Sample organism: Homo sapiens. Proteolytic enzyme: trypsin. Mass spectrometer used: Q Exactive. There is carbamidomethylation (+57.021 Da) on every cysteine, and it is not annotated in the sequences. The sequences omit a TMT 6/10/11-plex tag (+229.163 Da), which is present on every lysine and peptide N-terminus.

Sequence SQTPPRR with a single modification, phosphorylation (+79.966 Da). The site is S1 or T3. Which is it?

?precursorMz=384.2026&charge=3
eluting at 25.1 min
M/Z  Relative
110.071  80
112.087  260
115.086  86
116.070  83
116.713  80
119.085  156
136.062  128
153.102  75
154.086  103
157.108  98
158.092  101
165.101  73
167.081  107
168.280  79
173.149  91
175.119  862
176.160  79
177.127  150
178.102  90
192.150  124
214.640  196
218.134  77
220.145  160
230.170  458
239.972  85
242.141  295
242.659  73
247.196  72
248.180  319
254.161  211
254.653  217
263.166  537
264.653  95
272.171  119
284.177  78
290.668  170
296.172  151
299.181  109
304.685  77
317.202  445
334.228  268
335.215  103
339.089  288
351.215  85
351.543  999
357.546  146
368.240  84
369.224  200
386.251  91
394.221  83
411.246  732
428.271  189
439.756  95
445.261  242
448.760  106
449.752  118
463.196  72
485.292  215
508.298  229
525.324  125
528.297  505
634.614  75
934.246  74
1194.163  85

When tested against b1+ at 317.202 and b2+ at 445.261, the placement at T3 holds and the placement at S1 does not. The modification is assigned to T3: SQT[Phospho]PPRR.

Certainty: 0.99
Explained peaks: {"351.543": "prec-H3PO4+++", "175.119": "y1+", "411.246": "y3-NH3+", "263.166": "y4++", "528.297": "b3-H3PO4+", "230.170": "intact tag", "317.202": "b1+", "112.087": "immonium R-NH3", "445.261": "b2+", "508.298": "y4-NH3+", "254.653": "y4-NH3++", "254.161": "internal PR", "214.640": "y3++", "428.271": "y3+", "525.324": "y4+", "158.092": "y1-NH3+", "157.108": "y1-H2O+", "439.756": "b6-H3PO4++", "351.215": "internal PPR", "304.685": "y5-H3PO4++"}